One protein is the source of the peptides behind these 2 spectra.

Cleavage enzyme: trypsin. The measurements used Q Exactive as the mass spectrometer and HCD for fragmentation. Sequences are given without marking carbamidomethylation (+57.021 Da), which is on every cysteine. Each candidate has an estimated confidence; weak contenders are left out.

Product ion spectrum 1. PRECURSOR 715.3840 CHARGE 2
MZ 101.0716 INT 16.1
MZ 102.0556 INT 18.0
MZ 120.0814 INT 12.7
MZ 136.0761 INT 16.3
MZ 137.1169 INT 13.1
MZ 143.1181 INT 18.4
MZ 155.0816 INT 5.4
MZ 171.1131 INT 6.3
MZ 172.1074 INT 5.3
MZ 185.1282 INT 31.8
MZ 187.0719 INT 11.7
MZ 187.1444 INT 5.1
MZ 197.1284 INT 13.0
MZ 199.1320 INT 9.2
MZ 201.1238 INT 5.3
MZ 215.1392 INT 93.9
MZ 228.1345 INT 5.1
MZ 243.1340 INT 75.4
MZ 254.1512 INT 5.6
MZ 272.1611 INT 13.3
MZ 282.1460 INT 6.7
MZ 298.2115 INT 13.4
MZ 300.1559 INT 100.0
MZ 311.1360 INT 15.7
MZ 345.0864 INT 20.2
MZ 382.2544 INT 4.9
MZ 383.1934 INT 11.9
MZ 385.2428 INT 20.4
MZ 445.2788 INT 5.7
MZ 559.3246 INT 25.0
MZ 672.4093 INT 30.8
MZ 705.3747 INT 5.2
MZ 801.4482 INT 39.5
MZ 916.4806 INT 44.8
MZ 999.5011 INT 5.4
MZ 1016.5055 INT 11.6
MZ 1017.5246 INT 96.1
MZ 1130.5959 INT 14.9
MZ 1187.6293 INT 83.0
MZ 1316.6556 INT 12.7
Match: LEGLTDEINFLR[+10.0083]
Conf.: confident, 99%
Fragment annotation: 102.0556 -> imm. E; 120.0814 -> imm. F; 143.1181 -> internal-GL-CO; 171.1131 -> internal-GL; 185.1282 -> y1; 187.0719 -> internal-EG; 215.1392 -> a2; 228.1345 -> internal-IN; 243.1340 -> b2; 272.1611 -> a3; 282.1460 -> b3-H2O; 298.2115 -> y2; 300.1559 -> b3; 445.2788 -> y3; 559.3246 -> y4; 672.4093 -> y5; 801.4482 -> y6; 916.4806 -> y7; 999.5011 -> y8-H2O; 1017.5246 -> y8; 1130.5959 -> y9; 1187.6293 -> y10; 1316.6556 -> y11

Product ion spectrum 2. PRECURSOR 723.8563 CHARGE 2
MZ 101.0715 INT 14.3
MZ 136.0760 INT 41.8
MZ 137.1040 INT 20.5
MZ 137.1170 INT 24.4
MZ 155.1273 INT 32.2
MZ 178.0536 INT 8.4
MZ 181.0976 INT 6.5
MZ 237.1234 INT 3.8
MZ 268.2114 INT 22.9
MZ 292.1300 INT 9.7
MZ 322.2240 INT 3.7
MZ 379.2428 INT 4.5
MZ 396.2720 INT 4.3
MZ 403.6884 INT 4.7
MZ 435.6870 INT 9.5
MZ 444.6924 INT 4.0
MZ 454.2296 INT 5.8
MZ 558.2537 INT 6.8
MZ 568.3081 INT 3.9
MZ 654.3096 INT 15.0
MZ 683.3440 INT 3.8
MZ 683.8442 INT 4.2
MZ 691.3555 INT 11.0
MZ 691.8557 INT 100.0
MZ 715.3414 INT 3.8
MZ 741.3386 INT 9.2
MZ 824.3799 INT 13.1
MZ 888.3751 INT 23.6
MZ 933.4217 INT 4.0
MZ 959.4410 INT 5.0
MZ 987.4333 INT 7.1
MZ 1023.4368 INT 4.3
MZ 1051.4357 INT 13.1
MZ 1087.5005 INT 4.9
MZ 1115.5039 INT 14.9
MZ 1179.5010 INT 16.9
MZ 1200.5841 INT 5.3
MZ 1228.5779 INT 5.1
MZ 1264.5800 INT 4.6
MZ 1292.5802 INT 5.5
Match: SR[+10.0083]AEAESM[+15.9949]YQIK[+8.0142]
Conf.: confident, 99%
Fragment annotation: 101.0715 -> imm. Q; 136.0760 -> imm. Y; 137.1170 -> y1-H2O; 155.1273 -> y1; 237.1234 -> b2-NH3; 268.2114 -> y2; 292.1300 -> internal-YQ; 379.2428 -> y3-NH3; 396.2720 -> y3; 435.6870 -> b8-H2O++; 444.6924 -> b8++; 454.2296 -> b4; 654.3096 -> b6; 691.8557 -> precursor-CH4SO++; 715.3414 -> precursor-NH3++; 741.3386 -> b7; 824.3799 -> b8-CH4SO; 888.3751 -> b8; 1051.4357 -> b9; 1115.5039 -> b10-CH4SO; 1179.5010 -> b10; 1228.5779 -> b11-CH4SO; 1292.5802 -> b11

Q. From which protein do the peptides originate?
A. Keratin, type II cytoskeletal 8 (KRT8, P05787, Homo sapiens).

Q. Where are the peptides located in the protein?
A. LEGLTDEINFLR (214-225), SRAEAESMYQIK (274-285).

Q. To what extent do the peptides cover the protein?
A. Coverage 5% (24/483 residues).